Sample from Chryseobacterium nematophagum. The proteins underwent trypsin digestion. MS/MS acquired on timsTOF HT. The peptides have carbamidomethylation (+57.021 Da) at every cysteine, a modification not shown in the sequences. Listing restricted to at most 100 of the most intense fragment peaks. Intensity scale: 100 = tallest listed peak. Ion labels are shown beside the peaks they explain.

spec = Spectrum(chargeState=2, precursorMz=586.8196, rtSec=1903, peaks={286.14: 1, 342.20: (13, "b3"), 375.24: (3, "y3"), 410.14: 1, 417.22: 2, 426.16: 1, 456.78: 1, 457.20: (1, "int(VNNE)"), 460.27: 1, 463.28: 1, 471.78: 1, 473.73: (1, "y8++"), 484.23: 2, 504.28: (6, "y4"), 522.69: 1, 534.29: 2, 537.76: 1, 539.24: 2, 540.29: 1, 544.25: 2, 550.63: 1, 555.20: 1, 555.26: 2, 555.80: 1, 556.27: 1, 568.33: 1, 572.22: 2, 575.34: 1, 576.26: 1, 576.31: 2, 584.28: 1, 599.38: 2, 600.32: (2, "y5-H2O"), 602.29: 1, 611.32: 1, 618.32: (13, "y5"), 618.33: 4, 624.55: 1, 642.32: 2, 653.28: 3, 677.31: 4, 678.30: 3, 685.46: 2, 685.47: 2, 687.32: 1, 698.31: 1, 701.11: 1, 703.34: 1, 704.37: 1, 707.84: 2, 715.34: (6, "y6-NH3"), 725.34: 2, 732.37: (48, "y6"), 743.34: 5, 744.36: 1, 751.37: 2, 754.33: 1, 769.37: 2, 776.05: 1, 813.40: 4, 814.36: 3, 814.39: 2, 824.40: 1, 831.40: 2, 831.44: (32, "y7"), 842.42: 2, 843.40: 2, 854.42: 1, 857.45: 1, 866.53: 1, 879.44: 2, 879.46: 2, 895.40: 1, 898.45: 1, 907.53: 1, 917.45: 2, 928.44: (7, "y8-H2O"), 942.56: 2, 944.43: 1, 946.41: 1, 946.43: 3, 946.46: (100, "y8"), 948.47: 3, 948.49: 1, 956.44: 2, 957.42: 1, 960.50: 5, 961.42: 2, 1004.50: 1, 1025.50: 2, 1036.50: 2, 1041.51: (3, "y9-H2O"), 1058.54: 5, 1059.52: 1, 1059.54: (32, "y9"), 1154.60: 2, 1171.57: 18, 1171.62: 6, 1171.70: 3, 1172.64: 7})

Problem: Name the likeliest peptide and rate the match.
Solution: ILDVNNESIR
Confidence in the match: 99%

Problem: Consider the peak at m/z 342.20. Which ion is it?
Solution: m/z 342.20 = b3; the first 3 residues (ILD), charge 1+.

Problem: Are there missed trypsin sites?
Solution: No missed sites.

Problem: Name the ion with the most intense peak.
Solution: The ion y8 accounts for m/z 946.46: the last 8 residues (DVNNESIR), charge 1+.